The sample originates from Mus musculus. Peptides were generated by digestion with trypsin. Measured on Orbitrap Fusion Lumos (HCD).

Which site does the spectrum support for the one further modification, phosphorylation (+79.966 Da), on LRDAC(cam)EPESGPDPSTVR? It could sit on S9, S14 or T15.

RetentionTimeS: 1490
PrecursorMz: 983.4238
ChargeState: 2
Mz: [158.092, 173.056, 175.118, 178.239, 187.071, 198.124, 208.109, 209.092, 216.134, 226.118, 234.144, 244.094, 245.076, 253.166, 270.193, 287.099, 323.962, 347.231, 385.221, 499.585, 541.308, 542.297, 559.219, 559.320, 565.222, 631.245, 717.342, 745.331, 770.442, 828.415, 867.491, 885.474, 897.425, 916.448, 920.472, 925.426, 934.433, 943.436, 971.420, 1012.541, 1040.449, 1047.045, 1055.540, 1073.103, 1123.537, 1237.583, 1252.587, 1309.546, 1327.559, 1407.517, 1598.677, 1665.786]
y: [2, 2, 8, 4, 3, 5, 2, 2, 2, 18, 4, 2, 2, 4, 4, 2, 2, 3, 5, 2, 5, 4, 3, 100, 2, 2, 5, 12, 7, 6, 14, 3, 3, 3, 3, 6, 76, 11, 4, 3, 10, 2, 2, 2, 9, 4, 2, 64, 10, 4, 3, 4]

The modified site is S9, giving LRDAC(cam)EPES(ph)GPDPSTVR. On the basis of y5 at 559.320, y8 at 828.415 and b12 at 1407.517, the site that fits is S9, not S14. A fit to y5 at 559.320, y8 at 828.415 and b12 at 1407.517 is obtained with S9 and not with T15.

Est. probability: 99%
Peak labels: y5 = 559.320; precursor-H3PO4++ = 934.433; b12-H3PO4 = 1309.546; b6 = 745.331; b9-H3PO4 = 1040.449; y11-H3PO4 = 1123.537; y1 = 175.118; y8 = 828.415; y5-H2O = 541.308; b3 = 385.221; b2-NH3 = 253.166; y5-NH3 = 542.297; b8 = 971.420; b12 = 1407.517; b2 = 270.193; y15-H3PO4 = 1598.677; int(DA) = 187.071; y9-H3PO4 = 897.425; y12-H3PO4 = 1252.587; y1-NH3 = 158.092